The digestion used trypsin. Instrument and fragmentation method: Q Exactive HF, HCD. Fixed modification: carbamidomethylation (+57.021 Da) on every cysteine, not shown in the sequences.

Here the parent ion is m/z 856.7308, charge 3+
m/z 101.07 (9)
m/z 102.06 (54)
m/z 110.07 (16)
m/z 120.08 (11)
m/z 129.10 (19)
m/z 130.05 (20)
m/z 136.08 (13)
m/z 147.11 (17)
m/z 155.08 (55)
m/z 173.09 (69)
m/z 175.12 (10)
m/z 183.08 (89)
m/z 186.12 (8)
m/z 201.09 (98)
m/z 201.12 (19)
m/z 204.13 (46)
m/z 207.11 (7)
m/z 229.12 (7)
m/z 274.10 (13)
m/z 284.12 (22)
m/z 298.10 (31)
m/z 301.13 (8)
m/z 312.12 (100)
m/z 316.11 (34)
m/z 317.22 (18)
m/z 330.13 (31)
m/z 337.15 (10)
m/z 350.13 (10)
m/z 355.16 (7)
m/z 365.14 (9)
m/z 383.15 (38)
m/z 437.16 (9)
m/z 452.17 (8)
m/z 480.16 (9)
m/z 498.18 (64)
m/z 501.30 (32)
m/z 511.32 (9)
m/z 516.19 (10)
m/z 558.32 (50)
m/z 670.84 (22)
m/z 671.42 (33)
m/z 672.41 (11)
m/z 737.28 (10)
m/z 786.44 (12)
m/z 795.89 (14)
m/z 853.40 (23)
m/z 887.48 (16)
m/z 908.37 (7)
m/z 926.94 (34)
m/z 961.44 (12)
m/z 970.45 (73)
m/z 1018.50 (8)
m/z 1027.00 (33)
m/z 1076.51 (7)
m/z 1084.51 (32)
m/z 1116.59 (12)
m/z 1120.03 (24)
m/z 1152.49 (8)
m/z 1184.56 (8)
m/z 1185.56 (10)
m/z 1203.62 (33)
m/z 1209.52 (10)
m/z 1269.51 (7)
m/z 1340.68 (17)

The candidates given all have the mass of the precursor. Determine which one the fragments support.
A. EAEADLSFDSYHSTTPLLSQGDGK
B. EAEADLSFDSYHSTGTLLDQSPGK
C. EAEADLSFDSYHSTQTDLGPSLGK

Answer C: EAEADLSFDSYHSTQTDLGPSLGK. Matching the b and y ions to the spectrum gives 17 for A, 17 for B and 21 for C.

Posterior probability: 99%
Fragment ions:
mz,ion
312.12,b3-18
201.09,b2
183.08,b2-18
970.45,y18^2+
173.09,a2
498.18,b5-18
155.08,GP internal
102.06,a1
558.32,y6
204.13,y2
383.15,b4-18
926.94,y17^2+
316.11,EAD internal
1027.00,y19^2+
1203.62,y12
501.30,y5
1084.51,y20^2+
330.13,b3
298.10,EAD-18 internal
1120.03,y21^2+
853.40,y16^2+
670.84,y13^2+
129.10,y1-18
317.22,y3
1340.68,y13
147.11,y1
110.07,Imm-H
887.48,y9
795.89,y15^2+
136.08,Imm-Y
961.44,y18-18^2+
1116.59,y11
786.44,y8
120.08,Imm-F
350.13,SFD internal
101.07,Imm-Q
437.16,SFDS internal
186.12,y2-18
301.13,YH internal
1184.56,y22^2+
229.12,DL internal